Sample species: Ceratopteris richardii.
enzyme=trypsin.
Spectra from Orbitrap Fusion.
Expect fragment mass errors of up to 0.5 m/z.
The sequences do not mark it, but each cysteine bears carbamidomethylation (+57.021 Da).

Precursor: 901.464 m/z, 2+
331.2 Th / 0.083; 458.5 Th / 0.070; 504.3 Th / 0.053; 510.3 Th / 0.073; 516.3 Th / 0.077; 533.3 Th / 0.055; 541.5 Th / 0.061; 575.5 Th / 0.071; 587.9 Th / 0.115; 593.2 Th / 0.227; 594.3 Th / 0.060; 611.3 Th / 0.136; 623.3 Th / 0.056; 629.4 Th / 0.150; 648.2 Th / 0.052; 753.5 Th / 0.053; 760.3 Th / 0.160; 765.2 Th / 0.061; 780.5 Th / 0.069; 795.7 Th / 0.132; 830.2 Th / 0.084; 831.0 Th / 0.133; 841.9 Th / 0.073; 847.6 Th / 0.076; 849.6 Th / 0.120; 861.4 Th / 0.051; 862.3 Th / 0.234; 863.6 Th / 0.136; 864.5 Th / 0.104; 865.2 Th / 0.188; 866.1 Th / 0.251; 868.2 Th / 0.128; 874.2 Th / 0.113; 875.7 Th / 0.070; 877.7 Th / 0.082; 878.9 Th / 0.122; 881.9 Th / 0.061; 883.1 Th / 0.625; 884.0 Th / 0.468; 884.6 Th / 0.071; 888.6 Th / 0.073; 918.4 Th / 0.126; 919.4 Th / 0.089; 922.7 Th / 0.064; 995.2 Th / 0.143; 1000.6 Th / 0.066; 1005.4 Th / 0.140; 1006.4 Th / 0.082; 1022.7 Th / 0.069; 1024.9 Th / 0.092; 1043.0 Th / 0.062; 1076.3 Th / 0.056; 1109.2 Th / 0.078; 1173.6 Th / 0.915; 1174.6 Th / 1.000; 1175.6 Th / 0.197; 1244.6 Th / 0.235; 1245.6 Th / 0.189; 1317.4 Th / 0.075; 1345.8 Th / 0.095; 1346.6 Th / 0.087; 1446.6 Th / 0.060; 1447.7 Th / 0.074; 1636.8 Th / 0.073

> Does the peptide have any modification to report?
No modification to report.

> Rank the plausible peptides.
EILTTAPASGTPSSGTPSK
Reliability: 99%

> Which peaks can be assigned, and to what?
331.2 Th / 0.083 y(3); 458.5 Th / 0.070 unknown; 504.3 Th / 0.053 unknown; 510.3 Th / 0.073 unknown; 516.3 Th / 0.077 unknown; 533.3 Th / 0.055 unknown; 541.5 Th / 0.061 unknown; 575.5 Th / 0.071 unknown; 587.9 Th / 0.115 unknown; 593.2 Th / 0.227 unknown; 594.3 Th / 0.060 unknown; 611.3 Th / 0.136 b(6)-H2O; 623.3 Th / 0.056 unknown; 629.4 Th / 0.150 b(6); 648.2 Th / 0.052 unknown; 753.5 Th / 0.053 unknown; 760.3 Th / 0.160 y(8); 765.2 Th / 0.061 unknown; 780.5 Th / 0.069 unknown; 795.7 Th / 0.132 unknown; 830.2 Th / 0.084 unknown; 831.0 Th / 0.133 unknown; 841.9 Th / 0.073 unknown; 847.6 Th / 0.076 unknown; 849.6 Th / 0.120 unknown; 861.4 Th / 0.051 y(9); 862.3 Th / 0.234 unknown; 863.6 Th / 0.136 unknown; 864.5 Th / 0.104 unknown; 865.2 Th / 0.188 unknown; 866.1 Th / 0.251 unknown; 868.2 Th / 0.128 unknown; 874.2 Th / 0.113 unknown; 875.7 Th / 0.070 unknown; 877.7 Th / 0.082 unknown; 878.9 Th / 0.122 unknown; 881.9 Th / 0.061 unknown; 883.1 Th / 0.625 unknown; 884.0 Th / 0.468 unknown; 884.6 Th / 0.071 b(9); 888.6 Th / 0.073 unknown; 918.4 Th / 0.126 y(10); 919.4 Th / 0.089 y(10) isotope; 922.7 Th / 0.064 unknown; 995.2 Th / 0.143 unknown; 1000.6 Th / 0.066 unknown; 1005.4 Th / 0.140 y(11); 1006.4 Th / 0.082 y(11) isotope; 1022.7 Th / 0.069 unknown; 1024.9 Th / 0.092 unknown; 1043.0 Th / 0.062 unknown; 1076.3 Th / 0.056 unknown; 1109.2 Th / 0.078 unknown; 1173.6 Th / 0.915 y(13); 1174.6 Th / 1.000 unknown; 1175.6 Th / 0.197 unknown; 1244.6 Th / 0.235 y(14); 1245.6 Th / 0.189 y(14) isotope; 1317.4 Th / 0.075 unknown; 1345.8 Th / 0.095 y(15); 1346.6 Th / 0.087 y(15) isotope; 1446.6 Th / 0.060 y(16); 1447.7 Th / 0.074 unknown; 1636.8 Th / 0.073 unknown

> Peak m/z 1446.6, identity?
That peak, m/z 1446.6, is y(16): the last 16 residues (TTAPASGTPSSGTPSK), charge 1+.